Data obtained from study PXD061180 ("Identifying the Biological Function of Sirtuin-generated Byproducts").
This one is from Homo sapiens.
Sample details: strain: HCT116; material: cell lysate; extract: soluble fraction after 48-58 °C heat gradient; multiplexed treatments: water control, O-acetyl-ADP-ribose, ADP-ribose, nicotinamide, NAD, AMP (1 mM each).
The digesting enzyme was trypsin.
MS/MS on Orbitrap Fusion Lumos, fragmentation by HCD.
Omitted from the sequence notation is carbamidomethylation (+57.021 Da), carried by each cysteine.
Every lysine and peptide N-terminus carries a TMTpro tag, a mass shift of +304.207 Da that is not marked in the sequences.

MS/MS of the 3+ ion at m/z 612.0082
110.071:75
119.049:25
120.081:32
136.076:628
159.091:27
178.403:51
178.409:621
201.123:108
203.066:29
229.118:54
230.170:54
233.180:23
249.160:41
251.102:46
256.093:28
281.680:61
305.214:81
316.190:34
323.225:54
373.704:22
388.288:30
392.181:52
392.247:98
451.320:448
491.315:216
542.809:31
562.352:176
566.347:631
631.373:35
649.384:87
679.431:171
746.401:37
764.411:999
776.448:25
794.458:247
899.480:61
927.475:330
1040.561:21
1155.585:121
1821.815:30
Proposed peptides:
1. SVASDYLDLDK	0.99
Modified residues: only the fixed ones
Chemical formula: C69[13C]14H134N14[15N]4O27
Calculated mass: 1833.0017 Da
Explained intensity: 78%
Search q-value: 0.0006
Taxon: Homo sapiens
Observed mass: 1833.003 Da
Cleavage: one end was not made by the enzyme
Annotation: immonium Y 136.08, int LD-CO 201.12, int SD 203.07, int LD 229.12, intact tag 305.21, int DYL 392.18, b1+ 392.25, y1+ 451.32, b2+ 491.32, b3+ 562.35, y2+ 566.35, b4-H2O+ 631.37, b4+ 649.38, y3+ 679.43, b5-H2O+ 746.40, b5+ 764.41, y4-H2O+ 776.45, y4+ 794.46, a6+ 899.48, b6+ 927.48, b7+ 1040.56, b8+ 1155.59